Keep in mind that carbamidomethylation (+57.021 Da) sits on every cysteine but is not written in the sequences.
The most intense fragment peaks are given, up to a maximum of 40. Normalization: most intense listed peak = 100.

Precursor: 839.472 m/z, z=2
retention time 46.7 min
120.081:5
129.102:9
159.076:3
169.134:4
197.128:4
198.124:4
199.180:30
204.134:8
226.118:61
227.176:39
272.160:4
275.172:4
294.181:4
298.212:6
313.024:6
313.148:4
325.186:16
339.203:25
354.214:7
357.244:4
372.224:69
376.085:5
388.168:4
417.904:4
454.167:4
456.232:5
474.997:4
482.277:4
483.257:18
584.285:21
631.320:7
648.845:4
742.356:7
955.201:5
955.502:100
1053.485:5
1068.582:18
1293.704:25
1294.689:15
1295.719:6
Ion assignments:
204.134: y_2 +GK
275.172: y_3 +A
372.224: y_4 +P
631.320: y_6 +MQ
955.502: y_9 +PVQ
1068.582: y_10 +L
1293.704: y_12 +PQ
227.176: b_2 +LL
298.212: b_3 +A
129.102: y_1-H2O
354.214: y_4-H2O
483.257: y_5-NH3
742.356: y_7-NH3
199.180: a_2
159.076: AS internal
169.134: PV-CO internal
197.128: PV internal
198.124: PQ-CO internal
226.118: PQ internal
272.160: LAS internal
313.148: SPQ internal
325.186: PVQ internal
339.203: PQL internal
584.285: PVQMQ internal
Match: LLASPQLPVQMQPAGK (confidence 99%)
Molecular formula: C75H128N20O21S; Calculated mass: 1676.9284 Da; Intensity explained: 85%; Protein: G protein pathway suppressor 2 (GPS2, Q13227); Position in protein: 285-300; Protein's organism: Homo sapiens; Order taken from the database: P5-Q6, P8-Q10, M11-Q12, G15-K16

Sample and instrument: Sample from Homo sapiens. The data were collected using HCD fragmentation.